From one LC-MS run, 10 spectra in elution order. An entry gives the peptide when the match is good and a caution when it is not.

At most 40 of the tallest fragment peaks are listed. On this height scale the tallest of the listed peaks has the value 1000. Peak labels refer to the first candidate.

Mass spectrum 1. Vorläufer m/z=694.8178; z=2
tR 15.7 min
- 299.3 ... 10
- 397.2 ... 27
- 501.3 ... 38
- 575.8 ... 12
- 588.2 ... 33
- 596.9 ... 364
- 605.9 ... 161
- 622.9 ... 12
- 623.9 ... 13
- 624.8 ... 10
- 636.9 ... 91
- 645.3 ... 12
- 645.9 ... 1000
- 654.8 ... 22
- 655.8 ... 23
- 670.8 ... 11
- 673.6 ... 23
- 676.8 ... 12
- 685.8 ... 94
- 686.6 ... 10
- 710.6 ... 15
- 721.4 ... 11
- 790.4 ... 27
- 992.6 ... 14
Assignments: 501.3 y(5), 397.2 b(1) +[TMT6plex]-S[Phospho], 790.4 b(5)-H3PO4, 645.9 parent-H3PO4^2, 685.8 parent-H2O^2
Sequences that fit:
* [TMT6plex]-S[Phospho]PARS[Phospho]PATGR (0.90)
Modifications: a TMT 6/10/11-plex tag on the N-terminus, phosphorylation on S1 and phosphorylation on S5
Theoretical neutral mass: 1387.6213 Da
Intensity explained: 58%
Cleavages seen: 2 of 9
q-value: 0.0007
Protein match: Hepatic and glial cell adhesion molecule (Hepacam, Q640R3)

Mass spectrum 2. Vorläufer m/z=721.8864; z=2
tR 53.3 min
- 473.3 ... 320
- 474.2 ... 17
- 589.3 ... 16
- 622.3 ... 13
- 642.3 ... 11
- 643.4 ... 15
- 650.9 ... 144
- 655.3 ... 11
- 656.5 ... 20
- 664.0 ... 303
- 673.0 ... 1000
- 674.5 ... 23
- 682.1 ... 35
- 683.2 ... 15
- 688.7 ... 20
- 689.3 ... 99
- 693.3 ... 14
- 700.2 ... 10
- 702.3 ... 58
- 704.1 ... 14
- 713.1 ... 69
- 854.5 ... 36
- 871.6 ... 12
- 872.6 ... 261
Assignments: 473.3 y(2) +PK[TMT6plex], 854.5 y(5) +ITS[Phospho], 702.3 b(5), 643.4 y(4)-H3PO4, 872.6 b(7)-H3PO4, 674.5 a(5), 673.0 parent-H3PO4^2, 713.1 parent-H2O^2, 474.2 y(2)+i
Sequences that fit:
* [TMT6plex]-NSSAITS[Phospho]PK[TMT6plex] (0.85)
Modifications: a TMT 6/10/11-plex tag on the N-terminus, phosphorylation on S7 and a TMT 6/10/11-plex tag on K9
Theoretical neutral mass: 1441.7584 Da
Intensity explained: 71%
Cleavages seen: 3 of 8
Protein match: Calcium/calmodulin-dependent protein kinase type II subunit beta (Camk2b, P28652)

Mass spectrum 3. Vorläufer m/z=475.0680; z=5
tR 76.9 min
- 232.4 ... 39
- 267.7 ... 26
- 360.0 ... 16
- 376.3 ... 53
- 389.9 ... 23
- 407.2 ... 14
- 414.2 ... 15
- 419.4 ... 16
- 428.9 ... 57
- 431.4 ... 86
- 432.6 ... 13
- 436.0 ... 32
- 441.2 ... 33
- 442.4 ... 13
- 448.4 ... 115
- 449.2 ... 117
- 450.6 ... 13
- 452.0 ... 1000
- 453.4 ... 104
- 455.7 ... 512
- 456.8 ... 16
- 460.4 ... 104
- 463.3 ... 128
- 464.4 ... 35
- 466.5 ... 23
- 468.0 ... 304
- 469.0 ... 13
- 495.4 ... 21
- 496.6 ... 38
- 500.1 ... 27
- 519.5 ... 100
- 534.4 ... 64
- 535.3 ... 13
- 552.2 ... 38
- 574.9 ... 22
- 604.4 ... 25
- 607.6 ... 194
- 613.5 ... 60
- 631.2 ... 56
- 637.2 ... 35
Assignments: 376.3 y(1) +K[TMT6plex], 463.3 y(2) +S, 534.4 y(3) +A, 468.0 b(7)-H3PO4^2, 519.5 b(10)-H3PO4^3, 455.7 parent-H3PO4^5, 464.4 y(2)+i, 535.3 y(3)+i
Sequences that fit:
* [TMT6plex]-VAVVRT[Phospho]PPK[TMT6plex]S[Phospho]PSASK[TMT6plex] (0.70)
* [TMT6plex]-VAVVRT[Phospho]PPK[TMT6plex]SPS[Phospho]ASK[TMT6plex] (0.10)
* [TMT6plex]-VAVVRTPPK[TMT6plex]S[Phospho]PS[Phospho]ASK[TMT6plex] (0.05)
Protein match: Microtubule-associated protein tau (Mapt, P10637)

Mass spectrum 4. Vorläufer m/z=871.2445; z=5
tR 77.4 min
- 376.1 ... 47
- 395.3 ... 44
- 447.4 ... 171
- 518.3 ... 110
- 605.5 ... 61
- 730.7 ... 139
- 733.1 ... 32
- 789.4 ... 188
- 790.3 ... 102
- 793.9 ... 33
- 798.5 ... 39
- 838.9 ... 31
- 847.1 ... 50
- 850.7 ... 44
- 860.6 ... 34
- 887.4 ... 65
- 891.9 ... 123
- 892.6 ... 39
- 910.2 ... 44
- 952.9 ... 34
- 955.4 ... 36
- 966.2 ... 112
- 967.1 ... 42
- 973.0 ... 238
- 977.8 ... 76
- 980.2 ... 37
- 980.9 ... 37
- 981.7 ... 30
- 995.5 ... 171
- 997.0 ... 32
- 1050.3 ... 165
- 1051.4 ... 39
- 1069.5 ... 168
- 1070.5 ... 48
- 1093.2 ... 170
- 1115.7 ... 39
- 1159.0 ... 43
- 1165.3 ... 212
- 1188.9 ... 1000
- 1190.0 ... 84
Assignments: 376.1 y(1) +K[TMT6plex], 447.4 y(2) +A, 518.3 y(3) +A, 605.5 y(4) +S, 789.4 y(6) +PS, 395.3 y(6)^2, 860.6 y(7) +A, 730.7 b(11)^2, 966.2 b(16)^2, 1050.3 b(18)^2 +PA, 1069.5 b(26)^3, 1093.2 b(27)^3 +A, 1165.3 b(29)^3 +SE, 1188.9 b(30)^3 +A, 790.3 y(6)+i
Sequences that fit:
* [TMT6plex]-SDAAPAASDSK[TMT6plex]PSSAEPAPSSK[TMT6plex]ET[Phospho]PAASEAPSSAAK[TMT6plex] (0.30)
* [TMT6plex]-SDAAPAASDSK[TMT6plex]PSSAEPAPS[Phospho]SK[TMT6plex]ETPAASEAPSSAAK[TMT6plex] (0.15)
* [TMT6plex]-SDAAPAASDSK[TMT6plex]PSSAEPAPSSK[TMT6plex]ETPAAS[Phospho]EAPSSAAK[TMT6plex] (0.10)
* [TMT6plex]-SDAAPAASDSK[TMT6plex]PSSAEPAPSS[Phospho]K[TMT6plex]ETPAASEAPSSAAK[TMT6plex] (0.10)

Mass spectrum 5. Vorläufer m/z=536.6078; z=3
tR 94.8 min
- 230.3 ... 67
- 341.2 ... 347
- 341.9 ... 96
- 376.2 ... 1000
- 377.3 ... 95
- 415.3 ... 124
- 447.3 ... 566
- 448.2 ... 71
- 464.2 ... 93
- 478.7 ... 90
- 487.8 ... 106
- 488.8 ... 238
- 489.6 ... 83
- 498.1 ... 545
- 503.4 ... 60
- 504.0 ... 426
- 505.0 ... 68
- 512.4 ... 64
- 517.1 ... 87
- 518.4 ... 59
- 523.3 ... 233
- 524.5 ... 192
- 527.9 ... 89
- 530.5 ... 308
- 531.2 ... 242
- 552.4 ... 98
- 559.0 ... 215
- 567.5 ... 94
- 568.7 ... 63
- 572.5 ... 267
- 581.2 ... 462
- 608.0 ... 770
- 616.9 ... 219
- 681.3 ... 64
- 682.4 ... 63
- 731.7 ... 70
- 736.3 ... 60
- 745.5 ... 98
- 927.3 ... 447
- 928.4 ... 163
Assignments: 376.2 y(1) +K[TMT6plex], 447.3 y(2) +A, 681.3 y(4) +FS, 341.2 y(4)^2, 927.3 b(6), 464.2 b(6)^2, 581.2 b(8)^2 +FS, 616.9 b(9)^2 +A, 415.3 b(6)-H3PO4^2, 488.8 b(7)-H3PO4^2, 572.5 b(8)-H2O^2, 608.0 b(9)-H2O^2, 504.0 parent-H3PO4^3, 530.5 parent-H2O^3, 377.3 y(1)+i, 448.2 y(2)+i, 928.4 b(6)+i
Sequences that fit:
* [TMT6plex]-ISNS[Phospho]SEFSAK[TMT6plex] (0.45)
* [TMT6plex]-IS[Phospho]NSSEFSAK[TMT6plex] (0.30)
* [TMT6plex]-ISNSS[Phospho]EFSAK[TMT6plex] (0.15)
Protein match: Pleckstrin and Sec7 domain containing 3 (Psd3, Q8C0E9)

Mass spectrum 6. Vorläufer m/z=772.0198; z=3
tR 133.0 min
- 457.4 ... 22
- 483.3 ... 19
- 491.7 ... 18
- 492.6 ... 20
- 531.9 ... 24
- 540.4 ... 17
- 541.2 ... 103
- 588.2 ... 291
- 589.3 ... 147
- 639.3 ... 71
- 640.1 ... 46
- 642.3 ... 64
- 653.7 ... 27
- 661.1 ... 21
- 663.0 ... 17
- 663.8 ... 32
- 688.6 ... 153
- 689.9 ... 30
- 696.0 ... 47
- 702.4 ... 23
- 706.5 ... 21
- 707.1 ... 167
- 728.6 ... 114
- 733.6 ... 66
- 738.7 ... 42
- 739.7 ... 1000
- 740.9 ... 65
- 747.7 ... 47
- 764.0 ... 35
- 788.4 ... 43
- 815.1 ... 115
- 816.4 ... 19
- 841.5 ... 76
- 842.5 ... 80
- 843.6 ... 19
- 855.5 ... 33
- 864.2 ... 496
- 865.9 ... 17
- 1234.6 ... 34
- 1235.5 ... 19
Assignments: 588.2 y(5), 841.5 y(7) +PR, 1234.6 y(10) +PES[Phospho], 541.2 b(8)^2, 864.2 b(13)^2, 540.4 b(9)-H3PO4^2, 688.6 b(11)-H3PO4^2, 815.1 b(13)-H3PO4^2, 728.6 b(17)^3 or b(11)-H2O^2, 739.7 parent-H3PO4^3, 1235.5 y(10)+i
Sequences that fit:
* [TMT6plex]-SGQAS[Phospho]PSRPES[Phospho]PRPPFDL (0.85)
* [TMT6plex]-S[Phospho]GQASPSRPES[Phospho]PRPPFDL (0.10)
Modifications: a TMT 6/10/11-plex tag on the N-terminus, phosphorylation on S5 and phosphorylation on S11
Theoretical neutral mass: 2313.0395 Da
Intensity explained: 65%
Cleavages seen: 3 of 17

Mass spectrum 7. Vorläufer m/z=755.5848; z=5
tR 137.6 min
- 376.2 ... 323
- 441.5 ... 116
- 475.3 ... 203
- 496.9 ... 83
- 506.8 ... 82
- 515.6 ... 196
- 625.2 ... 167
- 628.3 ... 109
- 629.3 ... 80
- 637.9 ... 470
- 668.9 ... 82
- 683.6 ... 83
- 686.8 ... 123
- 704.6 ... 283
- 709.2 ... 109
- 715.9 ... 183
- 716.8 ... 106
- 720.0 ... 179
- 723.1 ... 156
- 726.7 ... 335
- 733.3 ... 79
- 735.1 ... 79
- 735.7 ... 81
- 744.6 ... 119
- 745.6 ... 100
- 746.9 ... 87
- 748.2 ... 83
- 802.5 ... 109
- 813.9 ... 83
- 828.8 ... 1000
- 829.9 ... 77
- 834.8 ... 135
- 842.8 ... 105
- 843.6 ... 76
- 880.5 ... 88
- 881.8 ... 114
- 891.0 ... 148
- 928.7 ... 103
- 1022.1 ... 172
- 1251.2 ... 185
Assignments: 376.2 y(1) +K[TMT6plex], 475.3 y(2) +V, 748.2 y(5) +DAS, 842.8 y(19)^3, 496.9 b(7)^2, 668.9 b(10)^2 +QES, 1022.1 b(16)^2, 1251.2 b(18)^2 +TK[TMT6plex]
Sequences that fit:
* [TMT6plex]-TQSESETQESLT[Phospho]PSEVTK[TMT6plex]PFPPSDASVK[TMT6plex] (0.50)
* [TMT6plex]-TQSESETQESLTPS[Phospho]EVTK[TMT6plex]PFPPSDASVK[TMT6plex] (0.15)
* [TMT6plex]-TQSESETQESLTPSEVTK[TMT6plex]PFPPS[Phospho]DASVK[TMT6plex] (0.10)
* [TMT6plex]-TQSESETQESLTPSEVTK[TMT6plex]PFPPSDAS[Phospho]VK[TMT6plex] (0.05)

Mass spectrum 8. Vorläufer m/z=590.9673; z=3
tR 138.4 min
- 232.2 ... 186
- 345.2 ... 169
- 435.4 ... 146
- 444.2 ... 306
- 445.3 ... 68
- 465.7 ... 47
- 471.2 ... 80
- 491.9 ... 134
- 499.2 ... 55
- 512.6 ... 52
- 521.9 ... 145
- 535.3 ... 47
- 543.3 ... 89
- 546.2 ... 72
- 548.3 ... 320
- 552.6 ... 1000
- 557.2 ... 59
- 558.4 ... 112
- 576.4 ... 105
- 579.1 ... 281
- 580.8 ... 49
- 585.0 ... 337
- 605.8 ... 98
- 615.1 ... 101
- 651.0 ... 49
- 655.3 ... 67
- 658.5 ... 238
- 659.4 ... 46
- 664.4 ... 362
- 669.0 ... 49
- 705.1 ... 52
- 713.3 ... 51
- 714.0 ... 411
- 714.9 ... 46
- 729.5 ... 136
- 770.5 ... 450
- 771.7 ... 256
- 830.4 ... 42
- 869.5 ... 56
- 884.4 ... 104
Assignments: 232.2 y(2) +GR, 345.2 y(3) +L, 543.3 y(5) +VV, 658.5 y(6) +D, 729.5 y(7) +A, 830.4 y(8) +T, 884.4 b(6), 471.2 b(7)^2 +G, 521.9 b(8)^2 +T, 557.2 b(9)^2 +A, 615.1 b(10)^2 +D, 664.4 b(11)^2 +V, 714.0 b(12)^2 +V, 770.5 b(13)^2 +L, 869.5 y(9)-H2O, 435.4 y(9)-H2O^2, 491.9 y(10)-H2O^2, 548.3 b(9)-H2O^2, 605.8 b(10)-H2O^2, 655.3 b(11)-H2O^2, 444.2 y(4) or y(9)^2, 585.0 parent-H2O^3, 659.4 y(6)+i
Sequences that fit:
* [TMT6plex]-SAS[Phospho]TDLGTADVVLGR (0.50)
* [TMT6plex]-SAST[Phospho]DLGTADVVLGR (0.25)
* [TMT6plex]-S[Phospho]ASTDLGTADVVLGR (0.20)
Protein match: R3H domain-containing protein 2 (R3hdm2, Q80TM6)

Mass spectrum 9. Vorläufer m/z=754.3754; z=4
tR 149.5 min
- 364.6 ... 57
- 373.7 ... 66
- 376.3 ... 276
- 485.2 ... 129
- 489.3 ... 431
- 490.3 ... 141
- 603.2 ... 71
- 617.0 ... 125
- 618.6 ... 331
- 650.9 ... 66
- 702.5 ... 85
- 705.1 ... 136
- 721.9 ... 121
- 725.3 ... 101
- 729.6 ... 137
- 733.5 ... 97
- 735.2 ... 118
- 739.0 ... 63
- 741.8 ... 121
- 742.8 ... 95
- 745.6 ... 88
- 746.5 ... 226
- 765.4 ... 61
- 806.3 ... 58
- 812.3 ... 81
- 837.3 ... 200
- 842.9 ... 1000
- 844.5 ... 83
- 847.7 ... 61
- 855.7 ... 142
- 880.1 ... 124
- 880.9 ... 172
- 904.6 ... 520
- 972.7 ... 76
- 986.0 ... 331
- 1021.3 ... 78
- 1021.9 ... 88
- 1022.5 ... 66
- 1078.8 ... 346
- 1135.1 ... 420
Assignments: 376.3 y(1) +K[TMT6plex], 489.3 y(2) +L, 618.6 y(3) +E, 746.5 y(4) +Q, 373.7 y(4)^2, 702.5 y(10)^2, 617.0 b(9)^2, 904.6 b(14)^2, 986.0 b(15)^2 +Y, 1021.9 b(16)^2 +A, 1078.8 b(17)^2 +N, 1135.1 b(18)^2 +L, 485.2 b(3)-H3PO4, 855.7 b(14)-H3PO4^2, 972.7 b(16)-H3PO4^2, 842.9 y(13)-H3PO4^2 or y(12)^2, 490.3 y(2)+i
Sequences that fit:
* [TMT6plex]-ATT[Phospho]PPNQGRPDS[Phospho]PVYANLQELK[TMT6plex] (0.75)
* [TMT6plex]-AT[Phospho]TPPNQGRPDS[Phospho]PVYANLQELK[TMT6plex] (0.20)
Protein match: Rho GTPase-activating protein 12 (Arhgap12, Q8C0D4)

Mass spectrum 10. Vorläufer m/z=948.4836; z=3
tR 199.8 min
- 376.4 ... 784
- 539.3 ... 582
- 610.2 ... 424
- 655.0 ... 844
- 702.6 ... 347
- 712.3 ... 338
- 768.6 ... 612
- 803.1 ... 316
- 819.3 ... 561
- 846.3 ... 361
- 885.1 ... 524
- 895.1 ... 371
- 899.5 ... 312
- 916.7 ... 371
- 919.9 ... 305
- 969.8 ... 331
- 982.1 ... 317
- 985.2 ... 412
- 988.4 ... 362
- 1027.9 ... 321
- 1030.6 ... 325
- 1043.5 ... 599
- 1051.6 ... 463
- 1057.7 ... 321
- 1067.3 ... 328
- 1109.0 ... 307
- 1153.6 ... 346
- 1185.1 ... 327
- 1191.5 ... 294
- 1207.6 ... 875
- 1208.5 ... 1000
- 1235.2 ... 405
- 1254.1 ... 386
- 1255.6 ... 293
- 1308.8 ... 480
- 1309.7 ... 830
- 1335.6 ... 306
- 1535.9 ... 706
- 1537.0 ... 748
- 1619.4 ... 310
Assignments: 376.4 y(1) +K[TMT6plex], 610.2 y(3) +AY, 1207.6 y(8), 1308.8 y(9) +T, 1537.0 y(11) +DI, 712.3 b(10)^2, 1535.9 b(11) +I, 768.6 b(11)^2, 819.3 b(12)^2 +T, 539.3 y(2) or a(3)
Sequences that fit:
* [TMT6plex]-VAS[Phospho]LQEELQDITPEEEIAYK[TMT6plex] (0.85)
* [TMT6plex]-VASLQEELQDIT[Phospho]PEEEIAYK[TMT6plex] (0.05)
Modifications: a TMT 6/10/11-plex tag on the N-terminus, phosphorylation on S3 and a TMT 6/10/11-plex tag on K20
Theoretical neutral mass: 2842.4295 Da
Intensity explained: 33%
Cleavages seen: 6 of 19
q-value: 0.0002
Protein match: Ankyrin repeat domain-containing protein 34B (Ankrd34b, Q3UUF8)

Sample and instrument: Organism(s): Mus musculus. The study asks how striatal RasGRP1 contributes to L-DOPA-induced dyskinesia in a 6-hydroxydopamine lesioned mouse model of Parkinson disease. Striatum from wild type and RasGRP1 knockout mice treated with L-DOPA was analysed by TMT-labelled phosphoproteomics, with both genotypes multiplexed in each plex. Recorded for this sample: material: striatum; treatment: L-DOPA; extract: phosphopeptide enrichment (Fe-NTA). The proteins were cleaved with trypsin. Measured on Orbitrap Fusion (CID). Low-resolution MS/MS; allow 0.5 m/z on fragment masses.